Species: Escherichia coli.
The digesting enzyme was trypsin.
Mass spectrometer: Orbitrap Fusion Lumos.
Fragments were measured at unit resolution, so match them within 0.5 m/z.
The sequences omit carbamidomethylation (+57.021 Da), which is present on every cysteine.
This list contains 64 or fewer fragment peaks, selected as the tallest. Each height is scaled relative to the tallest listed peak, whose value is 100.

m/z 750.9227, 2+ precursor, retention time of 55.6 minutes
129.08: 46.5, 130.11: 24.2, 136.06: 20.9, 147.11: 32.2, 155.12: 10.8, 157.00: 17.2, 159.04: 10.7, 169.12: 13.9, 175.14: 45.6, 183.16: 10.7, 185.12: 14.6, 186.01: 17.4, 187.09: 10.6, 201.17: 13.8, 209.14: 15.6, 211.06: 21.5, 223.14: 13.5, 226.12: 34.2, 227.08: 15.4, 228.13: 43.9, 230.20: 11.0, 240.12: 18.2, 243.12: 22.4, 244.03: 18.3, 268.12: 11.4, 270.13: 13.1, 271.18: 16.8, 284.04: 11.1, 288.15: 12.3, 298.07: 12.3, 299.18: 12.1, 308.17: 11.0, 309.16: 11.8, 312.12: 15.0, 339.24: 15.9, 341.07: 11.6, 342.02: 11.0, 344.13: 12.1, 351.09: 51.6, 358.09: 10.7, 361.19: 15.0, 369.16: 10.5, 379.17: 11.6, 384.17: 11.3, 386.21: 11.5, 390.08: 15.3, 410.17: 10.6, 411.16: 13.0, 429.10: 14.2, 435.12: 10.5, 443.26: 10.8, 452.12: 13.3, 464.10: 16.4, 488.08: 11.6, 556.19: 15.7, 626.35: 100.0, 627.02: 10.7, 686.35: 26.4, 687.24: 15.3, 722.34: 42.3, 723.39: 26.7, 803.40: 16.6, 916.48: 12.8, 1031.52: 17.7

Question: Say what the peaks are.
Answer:
* 147.11 = y_1
* 361.19 = y_3
* 803.40 = y_8
* 916.48 = y_9
* 1031.52 = y_10
* 228.13 = b_2
* 129.08 = y_1-H2O
* 243.12 = y_2-NH3
* 211.06 = b_2-NH3
* 452.12 = b_4-H2O

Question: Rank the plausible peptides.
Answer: VQNQDLGSGKLTLK
Confidence: secure

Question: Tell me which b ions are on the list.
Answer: b2.

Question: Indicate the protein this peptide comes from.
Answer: Protein YdgA (ydgA, P77804), residues 285 to 298.